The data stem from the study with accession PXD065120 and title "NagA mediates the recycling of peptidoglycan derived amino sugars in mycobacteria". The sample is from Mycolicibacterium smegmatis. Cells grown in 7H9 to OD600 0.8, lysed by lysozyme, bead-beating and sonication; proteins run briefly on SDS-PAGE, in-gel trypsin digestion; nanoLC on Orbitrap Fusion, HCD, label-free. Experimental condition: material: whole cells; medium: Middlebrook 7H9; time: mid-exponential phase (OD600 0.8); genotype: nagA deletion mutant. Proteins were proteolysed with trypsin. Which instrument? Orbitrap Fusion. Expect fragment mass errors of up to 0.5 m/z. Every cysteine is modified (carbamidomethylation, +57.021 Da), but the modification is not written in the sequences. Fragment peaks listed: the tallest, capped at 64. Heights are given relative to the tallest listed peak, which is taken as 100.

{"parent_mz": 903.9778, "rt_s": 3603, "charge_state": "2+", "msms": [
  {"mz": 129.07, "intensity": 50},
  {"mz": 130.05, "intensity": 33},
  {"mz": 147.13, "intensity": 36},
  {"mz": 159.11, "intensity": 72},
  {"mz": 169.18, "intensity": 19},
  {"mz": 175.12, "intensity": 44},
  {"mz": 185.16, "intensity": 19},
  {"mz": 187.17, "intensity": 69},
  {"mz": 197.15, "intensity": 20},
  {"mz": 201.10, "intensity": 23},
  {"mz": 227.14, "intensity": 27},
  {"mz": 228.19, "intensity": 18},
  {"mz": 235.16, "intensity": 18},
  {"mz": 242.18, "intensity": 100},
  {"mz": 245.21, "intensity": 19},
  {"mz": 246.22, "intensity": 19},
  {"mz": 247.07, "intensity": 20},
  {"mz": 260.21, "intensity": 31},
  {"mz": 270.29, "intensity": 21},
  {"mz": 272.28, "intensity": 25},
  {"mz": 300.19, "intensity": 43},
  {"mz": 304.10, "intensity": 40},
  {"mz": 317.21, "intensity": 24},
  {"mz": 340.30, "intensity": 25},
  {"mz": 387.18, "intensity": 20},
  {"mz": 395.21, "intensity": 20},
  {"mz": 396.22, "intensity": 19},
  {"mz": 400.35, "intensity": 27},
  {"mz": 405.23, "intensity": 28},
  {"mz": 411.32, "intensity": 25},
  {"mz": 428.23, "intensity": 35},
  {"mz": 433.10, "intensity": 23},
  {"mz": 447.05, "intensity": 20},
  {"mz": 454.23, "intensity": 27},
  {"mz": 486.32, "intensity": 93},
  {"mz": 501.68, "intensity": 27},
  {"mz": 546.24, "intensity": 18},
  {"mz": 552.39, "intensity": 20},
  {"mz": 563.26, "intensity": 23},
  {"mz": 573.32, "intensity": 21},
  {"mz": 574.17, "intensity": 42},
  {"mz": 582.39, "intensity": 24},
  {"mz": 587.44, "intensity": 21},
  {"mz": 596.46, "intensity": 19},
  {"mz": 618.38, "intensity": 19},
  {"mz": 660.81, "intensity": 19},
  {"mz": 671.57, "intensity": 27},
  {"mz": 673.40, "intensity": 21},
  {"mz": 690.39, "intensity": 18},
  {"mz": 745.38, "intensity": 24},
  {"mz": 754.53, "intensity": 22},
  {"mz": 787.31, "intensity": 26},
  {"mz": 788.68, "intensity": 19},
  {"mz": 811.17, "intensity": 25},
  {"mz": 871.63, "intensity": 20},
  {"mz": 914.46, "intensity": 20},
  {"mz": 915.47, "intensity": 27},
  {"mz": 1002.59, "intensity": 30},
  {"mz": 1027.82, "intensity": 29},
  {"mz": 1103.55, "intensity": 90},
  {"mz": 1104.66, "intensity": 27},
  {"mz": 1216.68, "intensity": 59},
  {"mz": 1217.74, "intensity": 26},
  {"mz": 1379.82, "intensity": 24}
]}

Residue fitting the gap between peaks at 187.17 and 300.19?
The match is leucine or isoleucine (L/I): gap 113.02, residue mass 113.08.

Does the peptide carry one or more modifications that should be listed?
Modifications to report: none.

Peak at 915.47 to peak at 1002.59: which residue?
Subtraction gives 87.12, which matches the residue mass of serine (S) (87.03).

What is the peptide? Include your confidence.
SVIQYLTSDEGKPELK
Confidence: 99%
Other contenders: none found

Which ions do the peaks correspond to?
m/z 242.18: y2-18
m/z 486.32: y4
m/z 1103.55: y10
m/z 159.11: a2
m/z 187.17: b2
m/z 1216.68: y11
m/z 129.07: y1-18
m/z 300.19: b3
m/z 147.13: y1
m/z 428.23: b4
m/z 260.21: y2
m/z 1002.59: y9
m/z 915.47: y8
m/z 400.35: a4
m/z 1104.66: y10 iso1
m/z 501.68: y9^2
m/z 671.57: y6
m/z 1217.74: y11 iso1
m/z 272.28: a3
m/z 411.32: b4-17
m/z 811.17: y14^2
m/z 1379.82: y12
m/z 563.26: a5
m/z 754.53: y13^2
m/z 573.32: b5-18
m/z 552.39: y10^2
m/z 596.46: y5-18
m/z 169.18: b2-18
m/z 690.39: y12^2

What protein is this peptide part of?
ATP/GTP-binding site motif A (MSMEI_4606, I7G5W6), residues 268 to 283 (other genes whose proteins hold it: 1).

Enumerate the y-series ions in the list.
y1, y2, y4, y6, y8, y9, y10, y11, y12, y13 and y14.